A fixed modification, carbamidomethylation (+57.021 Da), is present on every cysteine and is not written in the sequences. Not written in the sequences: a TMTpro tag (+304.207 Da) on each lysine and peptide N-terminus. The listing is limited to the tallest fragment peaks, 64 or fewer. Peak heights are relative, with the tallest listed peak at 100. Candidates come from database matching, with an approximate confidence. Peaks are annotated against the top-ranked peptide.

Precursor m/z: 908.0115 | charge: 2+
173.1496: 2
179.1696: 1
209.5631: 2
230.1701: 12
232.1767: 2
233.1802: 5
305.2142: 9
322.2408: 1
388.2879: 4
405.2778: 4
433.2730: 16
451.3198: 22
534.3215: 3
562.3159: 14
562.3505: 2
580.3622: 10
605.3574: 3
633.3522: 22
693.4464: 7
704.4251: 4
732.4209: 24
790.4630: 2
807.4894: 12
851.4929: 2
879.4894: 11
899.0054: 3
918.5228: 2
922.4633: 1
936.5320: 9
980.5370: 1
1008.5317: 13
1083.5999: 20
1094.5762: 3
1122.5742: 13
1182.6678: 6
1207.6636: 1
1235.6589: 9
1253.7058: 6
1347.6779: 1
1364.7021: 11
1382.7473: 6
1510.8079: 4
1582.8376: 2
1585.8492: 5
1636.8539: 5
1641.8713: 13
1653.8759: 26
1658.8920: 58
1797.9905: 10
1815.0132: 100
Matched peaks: {"451.3198": "y1", "580.3622": "y2", "693.4464": "y3", "807.4894": "y4", "936.5320": "y5", "1083.5999": "y6", "1182.6678": "y7", "1253.7058": "y8", "1382.7473": "y9", "433.2730": "b1", "562.3159": "b2", "633.3522": "b3", "732.4209": "b4", "879.4894": "b5", "1008.5317": "b6", "1122.5742": "b7", "1235.6589": "b8", "1364.7021": "b9", "562.3505": "y2-18", "790.4630": "y4-17", "918.5228": "y5-18", "1347.6779": "b9-17", "405.2778": "a1", "534.3215": "a2", "605.3574": "a3", "704.4251": "a4", "851.4929": "a5", "980.5370": "a6", "1094.5762": "a7", "1207.6636": "a8", "899.0054": "precursor-18^2", "1815.0132": "precursor", "305.2142": "tag ion"}
Proposed peptides:
  QEAVFENLEK (prob. 0.99)
Modifications: only the fixed ones
Formula: C69[13C]14H133N15[15N]4O25
Calculated mass: 1814.0071 Da
Precursor error: +0.7 ppm
Intensity explained: 71%
Protein's organism: Python bivittatus
Order taken from the database: none

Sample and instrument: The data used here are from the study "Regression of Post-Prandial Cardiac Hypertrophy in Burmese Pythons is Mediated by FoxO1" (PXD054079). The biological source of the sample is Python bivittatus. Proteins were proteolysed with trypsin. Analysis was carried out on Q Exactive HF-X. Fragments with a clear isotope pattern were recalculated as singly charged ions.